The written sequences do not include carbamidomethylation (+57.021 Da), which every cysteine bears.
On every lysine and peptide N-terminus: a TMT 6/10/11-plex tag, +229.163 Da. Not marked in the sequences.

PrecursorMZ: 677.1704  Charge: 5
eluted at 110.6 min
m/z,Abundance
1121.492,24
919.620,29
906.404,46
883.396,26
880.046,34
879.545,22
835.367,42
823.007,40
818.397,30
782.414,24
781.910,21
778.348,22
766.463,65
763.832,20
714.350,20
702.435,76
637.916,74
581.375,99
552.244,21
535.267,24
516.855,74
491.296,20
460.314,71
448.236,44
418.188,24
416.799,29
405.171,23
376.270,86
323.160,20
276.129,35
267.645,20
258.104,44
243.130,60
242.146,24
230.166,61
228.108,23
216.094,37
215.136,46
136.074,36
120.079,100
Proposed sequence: AM[Oxidation]SQDGASQFQEVILQELELSVKK (0.99)
Share of listed intensity explained: 83% | Bonds covered: 16 of 23 | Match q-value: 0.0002 | From protein: UTP--glucose-1-phosphate uridylyltransferase (Ugp2, Q91ZJ5) | Residues: 11-34 | Observed mass: 3380.816 Da
Peak identities: 120.079: imm. F, 215.136: int(EL-28), 216.094: int(SQ), 230.166: intact tag, 242.146: int(LQ), 243.130: int(EL), 258.104: int(QE), 276.129: int(QF), 376.270: y1, 405.171: int(FQE), 416.799: y3^2, 448.236: b2, 460.314: y4^2, 516.855: y5^2, 535.267: b3, 581.375: y6^2, 637.916: y7^2, 702.435: y8^2, 714.350: b5-64, 766.463: y9^2, 778.348: b5, 823.007: y10^2, 835.367: b6, 879.545: y11^2, 880.046: y11^2+i, 906.404: b7, 919.620: y4, 1121.492: b9

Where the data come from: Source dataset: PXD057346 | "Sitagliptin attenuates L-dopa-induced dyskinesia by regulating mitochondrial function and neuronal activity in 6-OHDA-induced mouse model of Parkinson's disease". The sample was taken from Mus musculus. Sample conditions: run type: fraction series; material: striatum; mixed conditions: vehicle + L-dopa and sitagliptin + L-dopa; fraction: fraction 05. Peptides were generated by digestion with trypsin. The measurements used Orbitrap Exploris 240 as the mass spectrometer and HCD for fragmentation.